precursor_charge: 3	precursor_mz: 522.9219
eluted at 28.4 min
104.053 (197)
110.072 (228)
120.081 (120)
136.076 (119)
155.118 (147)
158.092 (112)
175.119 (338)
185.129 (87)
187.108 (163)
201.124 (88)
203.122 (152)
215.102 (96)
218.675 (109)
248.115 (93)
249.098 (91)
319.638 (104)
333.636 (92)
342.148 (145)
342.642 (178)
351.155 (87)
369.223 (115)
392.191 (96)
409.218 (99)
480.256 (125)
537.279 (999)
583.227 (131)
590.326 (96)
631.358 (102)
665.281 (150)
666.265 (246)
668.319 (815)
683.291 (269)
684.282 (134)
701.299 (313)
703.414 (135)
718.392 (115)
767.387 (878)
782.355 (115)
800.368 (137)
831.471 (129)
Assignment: QHGYNTVVMGASFR
Certainty: confident, 99%
Other candidates: n/a
Calculated mass: 1565.7409 Da
Mass error: +1.9 ppm
Matched intensity: 73%
Bonds covered: 7 of 13
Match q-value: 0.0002
Measured neutral mass: 1565.744 Da
Order not shown by the fragments: Q1-T6, S12-F13
Peak assignments:
175.119 → y1
409.218 → y3
480.256 → y4
537.279 → y5
668.319 → y6
767.387 → y7
701.299 → b6
351.155 → b6^2
800.368 → b7
158.092 → y1-NH3
392.191 → y3-NH3
248.115 → b2-H2O
249.098 → b2-NH3
583.227 → b5-NH3
683.291 → b6-H2O
342.148 → b6-H2O^2
342.642 → b6-NH3^2
782.355 → b7-H2O
201.124 → int(TV)
104.053 → M immonium
110.072 → H immonium
120.081 → F immonium
136.076 → Y immonium

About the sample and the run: The proteins had been digested by trypsin. MS instrument: Q Exactive.